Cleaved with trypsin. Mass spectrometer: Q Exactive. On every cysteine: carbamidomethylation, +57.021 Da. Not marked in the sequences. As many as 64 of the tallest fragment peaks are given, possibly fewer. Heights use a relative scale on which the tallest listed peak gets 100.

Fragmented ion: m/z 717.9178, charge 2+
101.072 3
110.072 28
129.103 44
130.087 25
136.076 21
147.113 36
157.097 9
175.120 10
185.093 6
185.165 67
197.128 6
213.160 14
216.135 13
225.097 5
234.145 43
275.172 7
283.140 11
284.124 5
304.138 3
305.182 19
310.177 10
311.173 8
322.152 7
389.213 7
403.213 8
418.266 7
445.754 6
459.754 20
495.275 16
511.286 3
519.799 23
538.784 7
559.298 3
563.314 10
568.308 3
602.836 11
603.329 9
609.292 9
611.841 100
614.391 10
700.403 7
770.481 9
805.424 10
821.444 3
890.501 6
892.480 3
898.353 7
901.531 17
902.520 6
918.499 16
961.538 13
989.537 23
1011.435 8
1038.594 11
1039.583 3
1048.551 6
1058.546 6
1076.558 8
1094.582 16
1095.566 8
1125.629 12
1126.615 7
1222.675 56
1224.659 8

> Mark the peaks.
611.841: y11(2+), 185.165: a2, 1222.675: y11, 129.103: y1-H2O, 234.145: y2, 147.113: y1, 110.072: imm H, 130.087: y1-NH3, 519.799: y9(2+), 459.754: b8(2+), 305.182: y3, 901.531: y8, 918.499: b8, 213.160: b2, 216.135: y2-H2O, 1125.629: y10, 602.836: y11-H2O(2+), 1038.594: y9, 614.391: y6, 563.314: y10(2+), 157.097: int. PS-CO, 603.329: y11-NH3(2+), 609.292: int. PSHMR, 322.152: int. PSH, 418.266: y4, 197.128: int. VP, 185.093: int. PS, 890.501: a8, 225.097: int. SH, 821.444: b7, 511.286: y9-NH3(2+)

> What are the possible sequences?
LVPSHMRPVLASK (99%)